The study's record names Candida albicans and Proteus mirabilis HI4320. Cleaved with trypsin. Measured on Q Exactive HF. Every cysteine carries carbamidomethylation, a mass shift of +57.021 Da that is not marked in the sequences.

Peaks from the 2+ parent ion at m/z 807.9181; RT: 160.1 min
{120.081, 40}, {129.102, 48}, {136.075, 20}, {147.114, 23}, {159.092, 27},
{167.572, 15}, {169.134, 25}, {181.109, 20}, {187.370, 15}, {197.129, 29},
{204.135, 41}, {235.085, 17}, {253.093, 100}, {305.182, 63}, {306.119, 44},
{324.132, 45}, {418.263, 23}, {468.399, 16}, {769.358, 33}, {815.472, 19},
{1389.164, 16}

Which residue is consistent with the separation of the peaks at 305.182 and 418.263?
Measured gap 113.081 versus residue mass 113.084: a match to leucine or isoleucine (L/I).

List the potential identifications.
HDAINFAWELLTGK
Estimated confidence: 0.99
Alternative assignments: none found

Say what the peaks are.
253.09 -> b2; 305.18 -> y3; 129.10 -> y1-18; 324.13 -> b3; 306.12 -> b3-18; 204.14 -> y2; 120.08 -> Imm-F; 769.36 -> b7; 159.09 -> Imm-W; 147.11 -> y1; 418.26 -> y4; 235.09 -> b2-18

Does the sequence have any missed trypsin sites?
No missed cleavages.

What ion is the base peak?
Ion b2 is the peak at m/z 253.093: the first 2 residues (HD), charge 1+.

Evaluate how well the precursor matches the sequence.
A theoretical m/z of 807.9174 puts the error at +0.9 ppm.